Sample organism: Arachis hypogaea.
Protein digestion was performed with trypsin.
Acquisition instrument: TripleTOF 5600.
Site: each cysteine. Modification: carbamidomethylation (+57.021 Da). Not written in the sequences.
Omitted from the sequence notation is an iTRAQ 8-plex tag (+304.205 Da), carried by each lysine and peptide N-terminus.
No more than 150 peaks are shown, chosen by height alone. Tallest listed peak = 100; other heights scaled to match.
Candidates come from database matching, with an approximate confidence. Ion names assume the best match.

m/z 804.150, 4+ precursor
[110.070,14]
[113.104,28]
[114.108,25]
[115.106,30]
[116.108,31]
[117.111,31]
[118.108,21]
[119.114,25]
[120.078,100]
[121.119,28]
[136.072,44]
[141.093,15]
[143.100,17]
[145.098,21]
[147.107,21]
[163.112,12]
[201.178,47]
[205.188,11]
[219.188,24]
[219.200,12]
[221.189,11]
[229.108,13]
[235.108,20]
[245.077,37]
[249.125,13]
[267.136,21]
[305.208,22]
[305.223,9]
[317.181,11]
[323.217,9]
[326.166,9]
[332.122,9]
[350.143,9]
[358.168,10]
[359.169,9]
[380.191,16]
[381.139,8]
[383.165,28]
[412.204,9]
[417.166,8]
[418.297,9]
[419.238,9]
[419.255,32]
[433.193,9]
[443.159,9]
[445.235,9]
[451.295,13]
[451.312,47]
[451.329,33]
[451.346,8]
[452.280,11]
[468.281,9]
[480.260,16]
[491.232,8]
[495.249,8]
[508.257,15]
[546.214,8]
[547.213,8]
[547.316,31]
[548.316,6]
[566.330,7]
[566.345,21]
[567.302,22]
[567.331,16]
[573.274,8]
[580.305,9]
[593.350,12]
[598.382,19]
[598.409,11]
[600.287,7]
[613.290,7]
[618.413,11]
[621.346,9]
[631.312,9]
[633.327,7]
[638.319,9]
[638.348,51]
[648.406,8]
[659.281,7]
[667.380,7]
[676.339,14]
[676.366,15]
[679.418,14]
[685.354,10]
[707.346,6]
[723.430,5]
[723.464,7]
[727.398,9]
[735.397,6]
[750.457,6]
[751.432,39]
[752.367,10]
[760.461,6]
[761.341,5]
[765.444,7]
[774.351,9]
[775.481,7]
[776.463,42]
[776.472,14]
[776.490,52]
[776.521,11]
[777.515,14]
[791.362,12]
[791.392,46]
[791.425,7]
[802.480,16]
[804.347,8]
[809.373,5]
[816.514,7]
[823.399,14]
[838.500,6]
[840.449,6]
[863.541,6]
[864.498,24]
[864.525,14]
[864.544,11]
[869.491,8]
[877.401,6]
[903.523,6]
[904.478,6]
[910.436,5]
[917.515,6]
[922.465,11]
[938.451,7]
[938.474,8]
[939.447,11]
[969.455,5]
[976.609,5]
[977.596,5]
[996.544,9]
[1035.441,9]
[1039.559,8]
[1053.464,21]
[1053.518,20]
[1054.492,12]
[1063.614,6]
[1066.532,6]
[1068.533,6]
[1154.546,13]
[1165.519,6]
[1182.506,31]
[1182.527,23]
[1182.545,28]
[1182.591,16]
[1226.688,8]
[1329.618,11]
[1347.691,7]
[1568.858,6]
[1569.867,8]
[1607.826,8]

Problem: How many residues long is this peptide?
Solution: It contains 22 residues.

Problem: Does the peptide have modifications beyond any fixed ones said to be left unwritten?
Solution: No modification to report.

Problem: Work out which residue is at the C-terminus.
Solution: The residue is lysine (K).

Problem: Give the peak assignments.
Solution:
mz,ion
451.312,y1
566.345,y2
679.418,y3
776.490,y4
976.609,y6
1063.614,y7
1226.688,y8
419.255,b1
547.316,b2
676.366,b3
791.392,b4
938.451,b5
1053.464,b6
1182.527,b7
774.351,b4-NH3
113.104,reporter
114.108,reporter
115.106,reporter
116.108,reporter
117.111,reporter
118.108,reporter
119.114,reporter
121.119,reporter
548.316,b2 13C

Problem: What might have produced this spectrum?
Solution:
* NQEDFDEFSDVDELYSSLPLDK (99%)

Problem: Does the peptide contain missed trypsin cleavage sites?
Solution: No, none.